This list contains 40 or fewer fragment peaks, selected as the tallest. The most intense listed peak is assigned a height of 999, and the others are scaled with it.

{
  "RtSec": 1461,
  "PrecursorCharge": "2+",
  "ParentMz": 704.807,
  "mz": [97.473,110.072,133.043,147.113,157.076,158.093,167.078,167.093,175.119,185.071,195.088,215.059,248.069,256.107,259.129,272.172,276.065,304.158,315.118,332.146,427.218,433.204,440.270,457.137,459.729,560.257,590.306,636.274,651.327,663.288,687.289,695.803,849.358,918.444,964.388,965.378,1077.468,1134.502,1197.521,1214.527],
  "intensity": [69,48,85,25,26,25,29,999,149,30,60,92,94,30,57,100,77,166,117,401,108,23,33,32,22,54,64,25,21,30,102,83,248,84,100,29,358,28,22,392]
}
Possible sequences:
* H(+57.02)HLDGETEEER | low
* (+57.02)-HHLDGETEEER | very low
* HH(+57.02)LDGETEEER | very low
Precursor neutral mass: 1407.599 Da
Ion assignments under the best match: 167.093 -> a(1) | 332.146 -> b(2) | 1214.527 -> y(10) | 1077.468 -> y(9) | 849.358 -> y(7) | 304.158 -> y(2) | 175.119 -> y(1) | 427.218 -> b(3)-18 | 964.388 -> y(8) | 695.803 -> prec-18^2 | 560.257 -> b(4) | 110.072 -> imm H | 663.288 -> y(5) | 158.093 -> y(1)-17 | 433.204 -> y(3)

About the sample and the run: Material from Mus musculus was analysed. Cleaved with trypsin. MS instrument: Q Exactive Plus | fragmentation: HCD.